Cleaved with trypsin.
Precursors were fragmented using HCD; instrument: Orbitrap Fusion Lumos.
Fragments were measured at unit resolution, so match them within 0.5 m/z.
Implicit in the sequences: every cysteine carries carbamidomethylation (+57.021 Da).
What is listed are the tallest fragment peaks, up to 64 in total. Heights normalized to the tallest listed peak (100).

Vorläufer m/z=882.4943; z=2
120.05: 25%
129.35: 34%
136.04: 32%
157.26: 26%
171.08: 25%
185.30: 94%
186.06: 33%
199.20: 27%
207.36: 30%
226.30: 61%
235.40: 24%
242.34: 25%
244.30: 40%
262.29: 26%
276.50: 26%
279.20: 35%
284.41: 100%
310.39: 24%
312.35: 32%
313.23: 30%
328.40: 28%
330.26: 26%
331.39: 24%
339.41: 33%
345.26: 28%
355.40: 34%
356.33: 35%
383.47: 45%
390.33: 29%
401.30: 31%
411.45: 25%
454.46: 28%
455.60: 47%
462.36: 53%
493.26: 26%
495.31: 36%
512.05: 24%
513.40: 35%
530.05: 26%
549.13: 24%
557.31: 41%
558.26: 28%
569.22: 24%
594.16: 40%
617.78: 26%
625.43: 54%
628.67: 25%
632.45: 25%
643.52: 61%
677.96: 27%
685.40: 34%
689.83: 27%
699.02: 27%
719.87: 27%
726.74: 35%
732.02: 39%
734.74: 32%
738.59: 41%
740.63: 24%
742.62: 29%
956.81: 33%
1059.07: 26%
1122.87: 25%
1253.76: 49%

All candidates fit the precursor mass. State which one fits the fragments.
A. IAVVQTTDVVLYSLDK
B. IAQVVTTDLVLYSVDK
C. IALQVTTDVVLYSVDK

Which one? A, IAVVQTTDVVLYSLDK.

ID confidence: 99%
Identified fragments: 129.35: y1-H2O | 136.04: Y immonium | 157.26: a2 | 185.30: b2 | 262.29: y2 | 284.41: b3 | 383.47: b4 | 462.36: y4 | 625.43: y5 | 738.59: y6 | 1122.87: b11-NH3 | 1253.76: y11